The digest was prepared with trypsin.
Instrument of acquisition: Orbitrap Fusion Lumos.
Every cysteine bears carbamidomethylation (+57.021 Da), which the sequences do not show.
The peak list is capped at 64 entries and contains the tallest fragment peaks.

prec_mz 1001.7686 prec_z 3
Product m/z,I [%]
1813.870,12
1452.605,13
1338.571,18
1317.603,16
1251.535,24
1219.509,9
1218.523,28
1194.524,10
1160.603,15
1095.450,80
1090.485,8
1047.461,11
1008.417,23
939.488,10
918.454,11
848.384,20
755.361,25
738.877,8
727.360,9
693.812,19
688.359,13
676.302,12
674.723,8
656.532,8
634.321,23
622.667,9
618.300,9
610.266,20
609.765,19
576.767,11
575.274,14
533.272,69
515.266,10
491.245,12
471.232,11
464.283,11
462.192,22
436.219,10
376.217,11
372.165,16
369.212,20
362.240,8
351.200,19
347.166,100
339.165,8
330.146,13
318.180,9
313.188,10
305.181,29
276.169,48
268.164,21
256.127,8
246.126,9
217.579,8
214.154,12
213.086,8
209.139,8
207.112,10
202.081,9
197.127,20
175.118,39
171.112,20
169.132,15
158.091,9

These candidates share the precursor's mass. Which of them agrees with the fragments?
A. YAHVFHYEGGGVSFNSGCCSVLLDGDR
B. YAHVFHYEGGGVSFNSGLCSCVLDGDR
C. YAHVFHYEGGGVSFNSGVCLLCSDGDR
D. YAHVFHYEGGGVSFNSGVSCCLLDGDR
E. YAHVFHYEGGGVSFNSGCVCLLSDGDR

Candidate D: YAHVFHYEGGGVSFNSGVSCCLLDGDR. The counts of b and y ions that match are 17 for A, 16 for B, 16 for C, 20 for D and 15 for E.

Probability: 0.99
Peak identities: 175.118 [y1], 347.166 [y3], 462.192 [y4], 575.274 [y5], 688.359 [y6], 848.384 [y7], 1008.417 [y8], 1095.450 [y9], 1194.524 [y10], 1251.535 [y11], 1338.571 [y12], 1452.605 [y13], 372.165 [b3], 471.232 [b4], 618.300 [b5], 755.361 [b6], 1047.461 [b8], 1218.523 [b11], 609.765 [b11++], 1317.603 [b12], 158.091 [y1-NH3], 693.812 [b13-H2O++], 207.112 [a2], 727.360 [a6], 202.081 [internal-NS], 610.266 [b11++ isotope]